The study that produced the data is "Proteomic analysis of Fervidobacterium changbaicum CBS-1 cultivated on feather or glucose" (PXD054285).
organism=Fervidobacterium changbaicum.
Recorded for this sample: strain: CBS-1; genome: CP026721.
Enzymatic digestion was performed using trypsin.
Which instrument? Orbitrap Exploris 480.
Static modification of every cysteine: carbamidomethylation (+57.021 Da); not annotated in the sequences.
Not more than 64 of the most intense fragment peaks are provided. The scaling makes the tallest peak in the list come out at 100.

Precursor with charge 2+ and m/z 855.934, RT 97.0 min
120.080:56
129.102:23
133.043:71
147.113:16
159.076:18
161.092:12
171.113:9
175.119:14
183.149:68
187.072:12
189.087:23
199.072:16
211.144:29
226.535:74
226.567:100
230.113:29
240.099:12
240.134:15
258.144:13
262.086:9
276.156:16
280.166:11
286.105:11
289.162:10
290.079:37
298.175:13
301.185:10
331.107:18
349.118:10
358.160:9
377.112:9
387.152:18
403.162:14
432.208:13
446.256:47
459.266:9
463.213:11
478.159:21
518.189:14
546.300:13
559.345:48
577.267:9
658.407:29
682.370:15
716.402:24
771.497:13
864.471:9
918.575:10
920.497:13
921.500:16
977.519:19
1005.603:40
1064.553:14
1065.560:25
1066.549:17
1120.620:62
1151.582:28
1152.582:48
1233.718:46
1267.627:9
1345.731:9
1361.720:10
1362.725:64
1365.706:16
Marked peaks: [(147.113, "y1 +K"), (276.156, "y2 +E"), (446.256, "y4 +GL"), (559.345, "y5 +L"), (658.407, "y6 +V"), (771.497, "y7 +I"), (918.575, "y8 +F"), (1005.603, "y9 +S"), (1120.620, "y10 +D"), (1233.718, "y11 +L"), (1362.725, "y12 +E"), (189.087, "b2 +TS"), (349.118, "b3 +C"), (478.159, "b4 +E"), (129.102, "y1-H2O"), (258.144, "y2-H2O"), (1345.731, "y12-NH3"), (331.107, "b3-H2O"), (161.092, "a2"), (358.160, "int ELD"), (377.112, "int SCE"), (403.162, "int CEL"), (518.189, "int CELD"), (120.080, "Imm-F"), (133.043, "Imm-C(cam)")]
Assignment: TSCELDSFIVLGLEK, 99%
Modifications: only the fixed ones | Elemental formula: C75H123N17O26S | Calculated monoisotopic mass: 1709.8546 Da | Share of listed intensity explained: 45% | Organism: Fervidobacterium changbaicum | Measured neutral mass: 1709.853 Da